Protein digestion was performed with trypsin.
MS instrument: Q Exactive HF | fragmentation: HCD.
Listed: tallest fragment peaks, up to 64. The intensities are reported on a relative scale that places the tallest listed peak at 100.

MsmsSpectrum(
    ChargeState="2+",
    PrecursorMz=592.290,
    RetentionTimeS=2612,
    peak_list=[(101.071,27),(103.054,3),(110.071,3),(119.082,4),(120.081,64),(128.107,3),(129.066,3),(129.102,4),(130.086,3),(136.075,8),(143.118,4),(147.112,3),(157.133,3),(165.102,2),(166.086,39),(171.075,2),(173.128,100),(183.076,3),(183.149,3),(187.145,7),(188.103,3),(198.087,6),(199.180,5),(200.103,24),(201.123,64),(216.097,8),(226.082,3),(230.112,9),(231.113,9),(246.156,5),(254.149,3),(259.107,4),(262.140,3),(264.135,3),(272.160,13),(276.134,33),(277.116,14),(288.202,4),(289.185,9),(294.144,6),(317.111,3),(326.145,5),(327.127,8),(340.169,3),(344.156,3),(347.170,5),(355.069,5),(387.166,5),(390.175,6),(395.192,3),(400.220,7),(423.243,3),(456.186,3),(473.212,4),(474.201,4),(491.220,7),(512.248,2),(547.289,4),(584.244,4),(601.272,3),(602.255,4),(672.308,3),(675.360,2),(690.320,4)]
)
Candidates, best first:
  SLAQFQNTQF: 99%
PTMs: none
Chemical formula: C53H78N14O17
Monoisotopic mass: 1182.5669 Da
Matched intensity: 73%
Peptide ends: one end was not made by the enzyme
Peak labels:
101.071	immonium Q
120.081	immonium F
166.086	y1
173.128	a2
188.103	NT-CO internal
198.087	NT-H2O internal
200.103	AQ internal
201.123	b2
216.097	NT internal
230.112	TQ internal
254.149	b3-H2O
272.160	b3
276.134	y2-H2O
277.116	y2-NH3
294.144	y2
326.145	QNT-H2O internal
344.156	QNT internal
347.170	AQF internal
390.175	FQN internal
395.192	y3
400.220	b4
491.220	y4-H2O
547.289	b5